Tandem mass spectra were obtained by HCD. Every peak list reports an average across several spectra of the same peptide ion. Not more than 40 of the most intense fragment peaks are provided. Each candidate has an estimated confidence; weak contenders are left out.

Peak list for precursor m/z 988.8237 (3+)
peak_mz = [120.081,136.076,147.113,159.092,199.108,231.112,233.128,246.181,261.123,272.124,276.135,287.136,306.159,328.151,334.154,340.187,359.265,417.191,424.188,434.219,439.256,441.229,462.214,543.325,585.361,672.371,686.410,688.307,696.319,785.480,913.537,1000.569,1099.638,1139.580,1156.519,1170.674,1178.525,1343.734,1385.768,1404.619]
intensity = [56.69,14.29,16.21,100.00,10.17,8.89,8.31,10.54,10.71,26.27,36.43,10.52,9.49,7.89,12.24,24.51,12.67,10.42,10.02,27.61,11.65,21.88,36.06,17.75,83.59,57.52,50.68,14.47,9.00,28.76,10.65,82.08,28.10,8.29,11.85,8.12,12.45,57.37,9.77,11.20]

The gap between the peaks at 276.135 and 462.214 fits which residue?
A difference of 186.079 is observed; it matches tryptophan (W), residue mass 186.079.

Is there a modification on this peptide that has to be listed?
Modifications to report: none.

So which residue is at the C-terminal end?
Lysine, K.

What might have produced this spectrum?
* GAFWPEPGWGAPYYTNAVSQVTPELVK 99%

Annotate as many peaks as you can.
imm. F at 120.081, imm. Y at 136.076, y1 at 147.113, imm. W at 159.092, internal-TP at 199.108, internal-PY-CO at 233.128, y2 at 246.181, internal-PY at 261.123, b3 at 276.135, internal-TNA at 287.136, internal-FW-CO at 306.159, internal-TPE at 328.151, internal-FW at 334.154, internal-PEL at 340.187, y3 at 359.265, internal-PYY at 424.188, a4 at 434.219, internal-PELV at 439.256, internal-TPEL at 441.229, b4 at 462.214, y5 at 585.361, y6 at 686.410, b6 at 688.307, y7 at 785.480, y8 at 913.537, y9 at 1000.569, y10 at 1099.638, b11 at 1156.519, y11 at 1170.674, y13 at 1385.768

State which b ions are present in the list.
b3, b4, b6 and b11.